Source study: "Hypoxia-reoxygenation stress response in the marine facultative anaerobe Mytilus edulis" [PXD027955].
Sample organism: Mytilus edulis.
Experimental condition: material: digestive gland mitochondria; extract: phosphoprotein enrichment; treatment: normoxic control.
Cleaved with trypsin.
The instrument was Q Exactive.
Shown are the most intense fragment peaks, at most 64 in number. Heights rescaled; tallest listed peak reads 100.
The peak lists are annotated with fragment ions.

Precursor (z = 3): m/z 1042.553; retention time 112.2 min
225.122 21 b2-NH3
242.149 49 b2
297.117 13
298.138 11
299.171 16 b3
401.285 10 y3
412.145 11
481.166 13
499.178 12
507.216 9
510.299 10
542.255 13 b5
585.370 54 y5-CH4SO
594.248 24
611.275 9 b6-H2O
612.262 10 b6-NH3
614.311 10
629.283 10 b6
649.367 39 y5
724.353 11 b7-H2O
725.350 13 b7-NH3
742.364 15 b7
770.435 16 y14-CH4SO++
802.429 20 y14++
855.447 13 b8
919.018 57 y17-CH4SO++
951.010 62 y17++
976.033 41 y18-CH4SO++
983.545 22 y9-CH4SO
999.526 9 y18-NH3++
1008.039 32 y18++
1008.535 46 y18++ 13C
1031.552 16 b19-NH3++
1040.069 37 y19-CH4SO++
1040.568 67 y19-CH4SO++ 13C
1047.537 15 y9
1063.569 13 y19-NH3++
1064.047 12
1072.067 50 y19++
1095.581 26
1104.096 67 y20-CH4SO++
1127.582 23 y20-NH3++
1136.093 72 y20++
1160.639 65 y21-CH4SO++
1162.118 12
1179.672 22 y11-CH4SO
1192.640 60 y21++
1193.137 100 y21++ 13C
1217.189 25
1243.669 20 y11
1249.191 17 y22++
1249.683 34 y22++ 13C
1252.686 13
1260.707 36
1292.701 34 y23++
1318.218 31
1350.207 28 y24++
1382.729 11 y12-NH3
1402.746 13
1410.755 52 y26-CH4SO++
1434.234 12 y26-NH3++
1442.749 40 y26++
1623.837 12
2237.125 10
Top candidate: LQGQDSLLQQNPSLGFRPVPSVDM(ox)TLIR
Estimated confidence: confident
Alternative assignments: nothing close
Modifications: oxidation on M24 | Formula: C136H225N39O43S | Intensity explained: 83% | Bonds covered: 15 of 27 | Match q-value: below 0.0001 | Protein's organism: Mytilus edulis | Residues whose order the peaks leave open: L1-Q2, P12-L14, G15-R17, P18-V19, P20-D23, M24-T25, L26-R28